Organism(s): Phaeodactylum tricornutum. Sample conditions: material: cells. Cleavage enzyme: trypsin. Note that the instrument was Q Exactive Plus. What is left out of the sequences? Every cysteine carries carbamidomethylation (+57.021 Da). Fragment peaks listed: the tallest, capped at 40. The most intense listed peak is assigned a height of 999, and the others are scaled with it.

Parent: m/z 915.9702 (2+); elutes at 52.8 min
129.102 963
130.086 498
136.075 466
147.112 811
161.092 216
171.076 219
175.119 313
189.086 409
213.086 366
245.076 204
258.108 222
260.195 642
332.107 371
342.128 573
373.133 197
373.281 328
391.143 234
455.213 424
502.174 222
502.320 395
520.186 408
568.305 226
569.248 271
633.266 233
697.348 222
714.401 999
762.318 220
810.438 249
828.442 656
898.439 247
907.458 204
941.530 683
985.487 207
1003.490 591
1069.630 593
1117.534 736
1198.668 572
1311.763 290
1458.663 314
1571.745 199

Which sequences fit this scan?
STSDELEKLNPDELIK
Confidence: confident

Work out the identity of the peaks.
714.40 -> y6+, 129.10 -> y1-H2O+, 147.11 -> y1+, 1117.53 -> b10+, 941.53 -> y8+, 828.44 -> y7+, 260.20 -> y2+, 1069.63 -> y9+, 1003.49 -> b9+, 342.13 -> int. PDE, 1198.67 -> y10+, 130.09 -> y1-NH3+, 455.21 -> int. PDEL, 189.09 -> b2+, 520.19 -> b5+, 502.32 -> y4+, 332.11 -> int. SDE, 213.09 -> int. PD, 373.28 -> y3+, 1458.66 -> b13+, 1311.76 -> y11+, 810.44 -> y7-H2O+, 391.14 -> b4+, 633.27 -> b6+, 258.11 -> b3-H2O+, 502.17 -> b5-H2O+, 762.32 -> b7+, 171.08 -> b2-H2O+, 161.09 -> a2+, 985.49 -> b9-H2O+, 907.46 -> precursor-NH3++, 245.08 -> int. DE, 1571.75 -> b14+, 373.13 -> b4-H2O+

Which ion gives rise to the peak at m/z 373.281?
For m/z 373.281, the assignment is y3+: the last 3 residues (LIK), charge 1+.

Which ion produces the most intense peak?
The m/z 714.401 peak is y6+, meaning the last 6 residues (PDELIK), charge 1+.